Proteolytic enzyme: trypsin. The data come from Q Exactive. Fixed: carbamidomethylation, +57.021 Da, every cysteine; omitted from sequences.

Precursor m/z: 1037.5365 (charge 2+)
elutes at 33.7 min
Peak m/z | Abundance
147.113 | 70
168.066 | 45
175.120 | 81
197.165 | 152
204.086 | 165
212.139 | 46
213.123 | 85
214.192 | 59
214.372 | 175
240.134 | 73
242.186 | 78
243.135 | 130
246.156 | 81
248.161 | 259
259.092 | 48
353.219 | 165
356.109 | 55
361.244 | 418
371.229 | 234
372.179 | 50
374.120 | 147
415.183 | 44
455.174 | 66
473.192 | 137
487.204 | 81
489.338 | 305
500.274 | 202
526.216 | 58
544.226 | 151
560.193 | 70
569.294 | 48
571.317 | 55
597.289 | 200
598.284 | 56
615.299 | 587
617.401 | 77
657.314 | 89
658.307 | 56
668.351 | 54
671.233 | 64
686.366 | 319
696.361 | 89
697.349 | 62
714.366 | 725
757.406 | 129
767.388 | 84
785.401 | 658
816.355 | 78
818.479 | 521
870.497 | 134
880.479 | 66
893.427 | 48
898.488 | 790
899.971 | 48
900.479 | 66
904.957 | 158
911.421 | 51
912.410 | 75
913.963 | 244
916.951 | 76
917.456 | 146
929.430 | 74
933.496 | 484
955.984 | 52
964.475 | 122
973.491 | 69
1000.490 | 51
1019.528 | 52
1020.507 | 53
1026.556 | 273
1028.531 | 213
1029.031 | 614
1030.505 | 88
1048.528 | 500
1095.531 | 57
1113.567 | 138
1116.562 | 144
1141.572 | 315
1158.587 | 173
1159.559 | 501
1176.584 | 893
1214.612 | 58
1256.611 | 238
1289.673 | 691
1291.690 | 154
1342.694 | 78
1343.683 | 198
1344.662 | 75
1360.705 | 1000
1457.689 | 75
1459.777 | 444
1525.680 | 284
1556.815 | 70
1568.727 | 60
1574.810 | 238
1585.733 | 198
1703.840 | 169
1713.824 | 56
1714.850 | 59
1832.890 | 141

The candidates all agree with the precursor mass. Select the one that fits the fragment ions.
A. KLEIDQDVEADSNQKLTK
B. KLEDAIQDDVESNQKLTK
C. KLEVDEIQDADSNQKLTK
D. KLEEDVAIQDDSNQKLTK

D (KLEEDVAIQDDSNQKLTK). Matched b and y fragment ions: 20 for A, 18 for B, 22 for C and 32 for D.

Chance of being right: 99%
Fragment assignments: 147.113: y1 | 214.192: a2 | 242.186: b2 | 243.135: internal-LE | 248.161: y2 | 259.092: internal-EE | 353.219: b3-H2O | 356.109: internal-EED-H2O | 361.244: y3 | 371.229: b3 | 372.179: internal-LEE | 374.120: internal-EED | 415.183: internal-EDVA | 487.204: internal-LEED | 489.338: y4 | 500.274: b4 | 597.289: b5-H2O | 615.299: b5 | 617.401: y5 | 696.361: b6-H2O | 697.349: b6-NH3 | 714.366: b6 | 757.406: a7 | 767.388: b7-H2O | 785.401: b7 | 818.479: y7 | 870.497: a8 | 880.479: b8-H2O | 898.488: b8 | 904.957: b16-H2O²⁺ | 913.963: b16²⁺ | 916.951: y16²⁺ | 917.456: y16²⁺ isotope | 933.496: y8 | 955.984: b17-NH3²⁺ | 964.475: b17²⁺ | 973.491: y17²⁺ | 1026.556: b9 | 1028.531: prec-H2O²⁺ | 1029.031: prec-NH3²⁺ | 1030.505: y9-H2O | 1048.528: y9 | 1141.572: b10 | 1158.587: y10-H2O | 1159.559: y10-NH3 | 1176.584: y10 | 1256.611: b11 | 1289.673: y11 | 1342.694: y12-H2O | 1343.683: y12-NH3 | 1360.705: y12 | 1457.689: b13 | 1459.777: y13 | 1556.815: y14-H2O | 1568.727: b14-NH3 | 1574.810: y14 | 1585.733: b14 | 1703.840: y15 | 1713.824: b15 | 1832.890: y16